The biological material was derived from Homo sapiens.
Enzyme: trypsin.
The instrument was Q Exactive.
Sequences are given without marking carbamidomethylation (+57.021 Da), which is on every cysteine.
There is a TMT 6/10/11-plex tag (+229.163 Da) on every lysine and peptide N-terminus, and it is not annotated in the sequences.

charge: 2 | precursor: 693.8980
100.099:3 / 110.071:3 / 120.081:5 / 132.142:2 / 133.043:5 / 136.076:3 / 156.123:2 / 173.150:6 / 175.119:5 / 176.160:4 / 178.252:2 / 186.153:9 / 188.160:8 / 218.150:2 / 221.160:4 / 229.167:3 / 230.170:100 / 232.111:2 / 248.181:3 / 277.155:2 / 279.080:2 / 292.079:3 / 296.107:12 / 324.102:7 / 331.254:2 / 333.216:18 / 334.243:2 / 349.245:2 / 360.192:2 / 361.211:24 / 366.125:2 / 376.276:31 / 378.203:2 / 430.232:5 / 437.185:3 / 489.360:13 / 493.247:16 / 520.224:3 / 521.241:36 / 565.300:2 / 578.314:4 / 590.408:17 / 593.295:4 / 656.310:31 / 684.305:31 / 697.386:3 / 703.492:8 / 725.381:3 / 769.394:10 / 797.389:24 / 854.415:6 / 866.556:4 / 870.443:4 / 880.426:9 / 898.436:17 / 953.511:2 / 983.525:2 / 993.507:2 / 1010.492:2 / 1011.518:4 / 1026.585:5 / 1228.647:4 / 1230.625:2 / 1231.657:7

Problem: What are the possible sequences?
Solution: MCYLTIK, probability 99%

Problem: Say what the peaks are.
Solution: 133.04 is imm(C(cam)) | 136.08 is imm(Y) | 230.17 is whole tag | 277.16 is int YL | 296.11 is int CY-28 | 324.10 is int CY | 333.22 is a1 | 360.19 is int YLT-18 | 361.21 is b1 | 376.28 is y1 | 378.20 is int YLT | 437.19 is int CYL | 489.36 is y2 | 493.25 is a2 | 521.24 is b2 | 590.41 is y3 | 656.31 is a3 | 684.31 is b3 | 703.49 is y4 | 769.39 is a4 | 797.39 is b4 | 866.56 is y5 | 870.44 is a5 | 880.43 is b5-18 | 898.44 is b5 | 983.53 is a6 | 993.51 is b6-18 | 1011.52 is b6 | 1026.59 is y6